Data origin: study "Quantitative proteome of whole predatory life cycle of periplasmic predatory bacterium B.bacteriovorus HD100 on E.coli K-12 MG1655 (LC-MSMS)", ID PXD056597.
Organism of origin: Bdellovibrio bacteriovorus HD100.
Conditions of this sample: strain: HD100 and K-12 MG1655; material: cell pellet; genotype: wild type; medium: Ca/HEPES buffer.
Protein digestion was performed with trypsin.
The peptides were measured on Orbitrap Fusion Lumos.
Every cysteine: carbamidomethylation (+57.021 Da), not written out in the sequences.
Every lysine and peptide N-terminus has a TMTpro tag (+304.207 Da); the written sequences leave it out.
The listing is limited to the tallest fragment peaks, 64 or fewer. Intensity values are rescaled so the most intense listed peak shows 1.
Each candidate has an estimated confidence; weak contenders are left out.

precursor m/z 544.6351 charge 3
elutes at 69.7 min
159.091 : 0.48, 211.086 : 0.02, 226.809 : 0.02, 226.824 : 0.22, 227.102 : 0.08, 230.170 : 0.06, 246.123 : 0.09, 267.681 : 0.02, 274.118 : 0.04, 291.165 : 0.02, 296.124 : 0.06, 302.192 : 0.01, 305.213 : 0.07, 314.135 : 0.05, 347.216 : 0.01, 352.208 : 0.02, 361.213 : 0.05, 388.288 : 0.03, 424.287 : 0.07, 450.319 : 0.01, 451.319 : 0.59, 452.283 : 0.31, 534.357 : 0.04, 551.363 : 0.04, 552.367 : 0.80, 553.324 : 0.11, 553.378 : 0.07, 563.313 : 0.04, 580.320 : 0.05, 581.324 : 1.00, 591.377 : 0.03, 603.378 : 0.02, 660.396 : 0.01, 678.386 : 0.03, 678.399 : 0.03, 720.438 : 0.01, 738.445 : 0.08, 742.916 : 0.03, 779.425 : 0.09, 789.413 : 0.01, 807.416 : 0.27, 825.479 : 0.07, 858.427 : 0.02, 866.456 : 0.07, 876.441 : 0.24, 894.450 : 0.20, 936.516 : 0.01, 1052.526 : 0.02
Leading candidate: FEPESWTK (prob. 0.99)
Modifications: only the fixed ones
Chemical formula: C64[13C]14H116N12[15N]4O21
Theoretical neutral mass: 1630.8852 Da
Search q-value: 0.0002
Protein match: Valine--tRNA ligase (valS, Q6MQK8)
Position in protein: 385-392
Organism: Bdellovibrio bacteriovorus
Order not shown by the fragments: P3-E4
Ions assigned: W immonium = 159.09, int(EP) = 227.10, int(SW-28) = 246.12, y2-18^2 = 267.68, int(SW) = 274.12, int(PES-18) = 296.12, tag ion = 305.21, int(PES) = 314.14, y3-17^2 = 361.21, a1 = 424.29, y1 = 451.32, b1 = 452.28, y2-18 = 534.36, y2 = 552.37, a2 = 553.32, b2-18 = 563.31, b2 = 581.32, y3-18 = 720.44, y3 = 738.45, a4 = 779.43, b4-18 = 789.41, b4 = 807.42, y4 = 825.48, a5 = 866.46, b5-18 = 876.44, b5 = 894.45, y5-18 = 936.52